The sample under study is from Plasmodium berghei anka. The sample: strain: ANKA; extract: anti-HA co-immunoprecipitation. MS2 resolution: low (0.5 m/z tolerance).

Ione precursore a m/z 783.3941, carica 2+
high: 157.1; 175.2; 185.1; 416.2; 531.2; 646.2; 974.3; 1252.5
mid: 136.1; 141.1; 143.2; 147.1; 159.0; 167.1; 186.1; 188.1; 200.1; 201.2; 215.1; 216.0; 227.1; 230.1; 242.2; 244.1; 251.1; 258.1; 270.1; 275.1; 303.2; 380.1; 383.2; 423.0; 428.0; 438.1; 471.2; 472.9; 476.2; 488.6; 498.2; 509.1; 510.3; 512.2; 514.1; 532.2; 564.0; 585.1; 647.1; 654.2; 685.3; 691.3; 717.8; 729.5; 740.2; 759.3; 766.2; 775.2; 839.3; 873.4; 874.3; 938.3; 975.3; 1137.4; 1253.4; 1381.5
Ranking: {"ALEN(deam)YTNIN(deam)DIKR": 0.55, "ALENYTN(deam)IN(deam)DIKR": 0.40}
Too few site-determining ions to place the modification firmly.
Precursor neutral mass: 1564.774 Da
Identified fragments, taking the likeliest candidate:
136.1  imm. Y
157.1  a_2
167.1  b_2-H2O
175.2  y_1
185.1  b_2
303.2  y_2
380.1  y_6++
416.2  y_3
514.1  y_4-NH3
531.2  y_4
532.2  y_4 M+1
646.2  y_5
647.1  y_5 M+1
691.3  y_11++
759.3  y_6
873.4  y_7
874.3  y_7 M+1
974.3  y_8
975.3  y_8 M+1
1137.4  y_9
1252.5  y_10
1253.4  y_10 M+1
1381.5  y_11